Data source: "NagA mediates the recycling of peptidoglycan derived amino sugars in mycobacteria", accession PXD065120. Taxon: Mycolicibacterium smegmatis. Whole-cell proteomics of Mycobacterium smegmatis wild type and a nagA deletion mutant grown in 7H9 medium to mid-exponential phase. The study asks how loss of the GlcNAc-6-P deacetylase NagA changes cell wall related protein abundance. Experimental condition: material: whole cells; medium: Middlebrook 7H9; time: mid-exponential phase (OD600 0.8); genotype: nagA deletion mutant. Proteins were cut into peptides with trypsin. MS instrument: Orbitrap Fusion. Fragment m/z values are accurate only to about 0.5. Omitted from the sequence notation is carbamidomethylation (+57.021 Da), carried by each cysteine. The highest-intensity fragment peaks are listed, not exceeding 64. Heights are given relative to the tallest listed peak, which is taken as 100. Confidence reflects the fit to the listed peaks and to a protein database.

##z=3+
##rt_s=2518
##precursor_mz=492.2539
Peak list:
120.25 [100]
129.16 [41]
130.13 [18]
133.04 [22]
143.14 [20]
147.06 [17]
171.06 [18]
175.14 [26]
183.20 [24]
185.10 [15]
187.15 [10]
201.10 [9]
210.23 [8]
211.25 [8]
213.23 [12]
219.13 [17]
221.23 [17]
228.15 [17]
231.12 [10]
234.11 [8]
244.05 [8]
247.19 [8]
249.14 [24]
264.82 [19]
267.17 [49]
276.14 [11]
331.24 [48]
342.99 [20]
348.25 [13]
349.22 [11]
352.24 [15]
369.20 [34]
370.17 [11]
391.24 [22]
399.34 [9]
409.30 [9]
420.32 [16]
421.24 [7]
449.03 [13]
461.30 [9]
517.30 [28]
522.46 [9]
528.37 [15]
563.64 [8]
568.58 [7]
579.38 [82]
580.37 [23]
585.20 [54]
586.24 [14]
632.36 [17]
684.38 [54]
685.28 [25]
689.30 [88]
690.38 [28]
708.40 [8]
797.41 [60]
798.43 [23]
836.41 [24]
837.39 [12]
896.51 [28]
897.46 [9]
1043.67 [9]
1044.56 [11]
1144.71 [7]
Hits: {"LGCTFVIVGHSER": "99%"}
Mods: only the fixed ones
Elemental formula: C64H103N19O19S
Backbone bonds with an ion: 10 of 12
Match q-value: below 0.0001
Source protein: Triosephosphate isomerase (tpiA, A0QWW4)
Order taken from the database: L1-G2, S11-E12
Ion assignments: {"120.25": "imm F", "579.38": "b5", "797.41": "y7", "684.38": "y6", "585.20": "y5", "331.24": "b3", "896.51": "y8", "175.14": "y1", "685.28": "y6 iso1", "798.43": "y7 iso1", "580.37": "b5 iso1", "391.24": "y3", "342.99": "y6++", "143.14": "a2", "264.82": "y4++", "171.06": "b2", "528.37": "y4", "449.03": "y8++", "399.34": "y7++", "522.46": "y9++", "897.46": "y8 iso1", "1043.67": "y9", "1144.71": "y10"}